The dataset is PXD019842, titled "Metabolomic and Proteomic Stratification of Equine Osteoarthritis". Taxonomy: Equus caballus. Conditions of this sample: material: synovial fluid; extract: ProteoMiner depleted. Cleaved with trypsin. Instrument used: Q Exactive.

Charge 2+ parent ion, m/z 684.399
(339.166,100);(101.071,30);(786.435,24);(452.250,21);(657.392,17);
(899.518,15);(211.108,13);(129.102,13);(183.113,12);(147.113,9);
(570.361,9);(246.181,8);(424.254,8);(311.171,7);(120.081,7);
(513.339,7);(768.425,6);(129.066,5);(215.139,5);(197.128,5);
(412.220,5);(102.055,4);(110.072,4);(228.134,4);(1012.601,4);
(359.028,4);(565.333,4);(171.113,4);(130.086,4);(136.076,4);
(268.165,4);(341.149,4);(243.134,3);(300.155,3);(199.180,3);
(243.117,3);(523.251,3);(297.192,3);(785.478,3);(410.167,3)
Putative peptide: AGNILLSE(cam)PGLVK
Assignment confidence: 0.70
Observed mass: 1366.783 Da
Fragment ions: 101.071 (a2), 129.066 (b2), 129.102 (y1-H2O), 130.086 (y1-NH3), 147.113 (y1), 171.113 (internal GL), 228.134 (internal NI), 246.181 (y2), 268.165 (internal PGL), 339.166 (b4-NH3), 452.250 (b5-NH3), 513.339 (y5), 565.333 (b6-NH3), 768.425 (y7-H2O), 786.435 (y7), 899.518 (y8), 1012.601 (y9)